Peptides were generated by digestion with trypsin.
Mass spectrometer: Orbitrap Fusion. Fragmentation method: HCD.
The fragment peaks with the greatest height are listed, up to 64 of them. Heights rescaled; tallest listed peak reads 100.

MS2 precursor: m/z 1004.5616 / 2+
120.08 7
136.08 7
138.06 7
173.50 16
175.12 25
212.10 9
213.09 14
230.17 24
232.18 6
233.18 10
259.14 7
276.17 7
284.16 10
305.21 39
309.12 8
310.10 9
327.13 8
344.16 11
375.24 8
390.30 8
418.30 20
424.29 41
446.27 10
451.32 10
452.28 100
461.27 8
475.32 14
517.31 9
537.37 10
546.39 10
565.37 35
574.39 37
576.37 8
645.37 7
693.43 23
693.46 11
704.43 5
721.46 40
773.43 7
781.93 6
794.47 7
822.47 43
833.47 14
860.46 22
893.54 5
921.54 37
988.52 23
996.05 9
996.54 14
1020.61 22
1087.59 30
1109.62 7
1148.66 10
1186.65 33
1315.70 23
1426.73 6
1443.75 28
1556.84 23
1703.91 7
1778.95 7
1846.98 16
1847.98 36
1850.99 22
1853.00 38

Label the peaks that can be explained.
175.12  y1
276.17  y2
375.24  y3
446.27  y4
517.31  y5
645.37  y6
773.43  y7
860.46  y8
988.52  y9
1087.59  y10
1186.65  y11
1315.70  y12
1443.75  y13
1556.84  y14
452.28  b1
565.37  b2
693.43  b3
822.47  b4
921.54  b5
1020.61  b6
1148.66  b7
259.14  y2-NH3
1426.73  y13-NH3
424.29  a1
537.37  a2
794.47  a4
893.54  a5
996.05  precursor-NH3²⁺
344.16  int(QSQ)
120.08  immonium F
305.21  intact tag

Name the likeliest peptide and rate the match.
* [TMTpro]-FIQEVVQSQQAAVTR (0.99)

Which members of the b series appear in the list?
b1, b2, b3, b4, b5, b6 and b7.

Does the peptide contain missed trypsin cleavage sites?
The peptide contains none.

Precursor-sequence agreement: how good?
The theoretical value, m/z 1004.5610, yields a relative error of +0.6 ppm.

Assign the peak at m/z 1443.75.
m/z 1443.75, ion y13, the last 13 residues (QEVVQSQQAAVTR), charge 1+.